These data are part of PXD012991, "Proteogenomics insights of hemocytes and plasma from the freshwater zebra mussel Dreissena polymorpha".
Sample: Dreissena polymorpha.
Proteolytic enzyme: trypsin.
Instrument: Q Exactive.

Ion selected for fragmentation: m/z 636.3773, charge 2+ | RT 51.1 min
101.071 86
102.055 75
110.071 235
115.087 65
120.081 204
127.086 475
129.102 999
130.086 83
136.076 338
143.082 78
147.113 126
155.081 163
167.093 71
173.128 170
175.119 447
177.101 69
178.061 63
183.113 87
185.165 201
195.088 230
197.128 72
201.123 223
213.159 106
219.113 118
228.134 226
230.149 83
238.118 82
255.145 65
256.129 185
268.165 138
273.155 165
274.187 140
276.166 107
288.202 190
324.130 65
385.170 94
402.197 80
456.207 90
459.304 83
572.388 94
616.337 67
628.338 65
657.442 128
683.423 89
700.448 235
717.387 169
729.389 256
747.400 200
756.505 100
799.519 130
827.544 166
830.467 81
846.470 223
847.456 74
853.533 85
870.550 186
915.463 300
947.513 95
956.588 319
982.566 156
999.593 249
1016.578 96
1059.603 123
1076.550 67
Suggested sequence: [Carbamyl]-KTENNLKLLR (prob. 25%); or KETNNLK[Carbamyl]LLR (prob. 5%)
Fragment assignments (first sequence): 175.119 [y1+], 999.593 [y8+], 288.202 [y2+], 870.550 [y7+], 256.129 [b2-NH3+], 273.155 [b2+], 982.566 [y8-NH3+], 756.505 [y6+], 385.170 [b3-NH3+], 402.197 [b3+], 102.055 [imm. E], 255.145 [b2-H2O+]